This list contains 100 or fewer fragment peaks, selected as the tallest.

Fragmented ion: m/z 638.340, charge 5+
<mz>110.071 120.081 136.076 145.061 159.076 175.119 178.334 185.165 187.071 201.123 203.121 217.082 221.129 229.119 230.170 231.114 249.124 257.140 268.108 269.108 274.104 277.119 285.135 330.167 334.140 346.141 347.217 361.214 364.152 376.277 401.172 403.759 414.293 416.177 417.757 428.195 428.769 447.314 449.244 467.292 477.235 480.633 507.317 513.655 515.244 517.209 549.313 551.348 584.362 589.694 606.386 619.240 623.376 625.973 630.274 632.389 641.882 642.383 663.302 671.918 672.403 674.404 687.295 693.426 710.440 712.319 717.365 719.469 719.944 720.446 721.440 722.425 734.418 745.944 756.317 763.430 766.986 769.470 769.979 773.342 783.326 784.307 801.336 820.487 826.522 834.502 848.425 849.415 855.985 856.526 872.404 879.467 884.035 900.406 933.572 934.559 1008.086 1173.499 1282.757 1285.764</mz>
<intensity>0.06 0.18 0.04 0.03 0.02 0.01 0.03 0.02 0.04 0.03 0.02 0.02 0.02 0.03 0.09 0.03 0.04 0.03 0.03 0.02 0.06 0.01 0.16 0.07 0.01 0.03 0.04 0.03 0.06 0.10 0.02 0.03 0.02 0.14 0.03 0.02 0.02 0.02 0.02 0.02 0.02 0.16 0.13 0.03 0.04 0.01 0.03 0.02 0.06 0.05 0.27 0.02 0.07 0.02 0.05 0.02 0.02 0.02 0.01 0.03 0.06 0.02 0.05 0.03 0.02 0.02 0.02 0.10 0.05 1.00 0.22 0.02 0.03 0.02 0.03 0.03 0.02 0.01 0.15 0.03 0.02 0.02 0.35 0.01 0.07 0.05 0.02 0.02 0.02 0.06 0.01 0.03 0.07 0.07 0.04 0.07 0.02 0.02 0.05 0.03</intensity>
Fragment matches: 720.446: y8^2, 801.336: b7, 606.386: y3, 120.081: imm. F, 480.633: y8^3, 285.135: b2, 769.979: y9^2, 416.177: b3, 507.317: y2, 376.277: y1, 719.469: y4, 230.170: cleaved tag, 330.167: int TDL, 623.376: y12^3, 900.406: b8, 934.559: y12^2, 884.035: y11^2, 826.522: y10^2, 274.104: int SGE, 584.362: int PEK[+229.1629], 856.526: y5, 672.403: y13^3, 110.071: imm. H, 364.152: int FTD, 687.295: b6, 630.274: b5, 589.694: y11^3, 834.502: int PEK[+229.1629]HI, 515.244: b4, 187.071: int GE, 933.572: int PEK[+229.1629]HIV, 249.124: b4-18^2, 513.655: y9^3, 671.918: y7^2, 734.418: y15^3, 346.141: int MVD, 201.123: int DL-28, 229.119: int DL, 773.342: a7, 257.140: a2, 763.430: y16^3, 145.061: int SG, 217.082: int TD, 551.348: y10^3, 477.235: int FTDL, 784.307: b7-17, 401.172: b7^2, 783.326: b7-18, 428.769: y5^2, 1008.086: y13^2, 1173.499: b11, 159.076: int GE-28, 269.108: int HM, 277.119: int EF, 334.140: int GEF
Putative peptide: FHMVDGNVSGEFTDLVPEK[+229.1629]HIVMK[+229.1629] 99%
Explained intensity: 78% | Bond coverage: 20 of 23 | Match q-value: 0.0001 | Protein: Activator of 90 kDa heat shock protein ATPase homolog 1 (AHSA1, O95433) | Location: 250-273 | Measured neutral mass: 3186.664 Da | Order not shown by the fragments: F1-H2, G10-E11, E18-K19

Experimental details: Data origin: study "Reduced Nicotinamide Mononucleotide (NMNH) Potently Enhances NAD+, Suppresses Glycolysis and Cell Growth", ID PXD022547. The biological material was derived from Homo sapiens. The sample: material: cultured cells. Protein cleavage by trypsin. Measured on Orbitrap Fusion Lumos (HCD).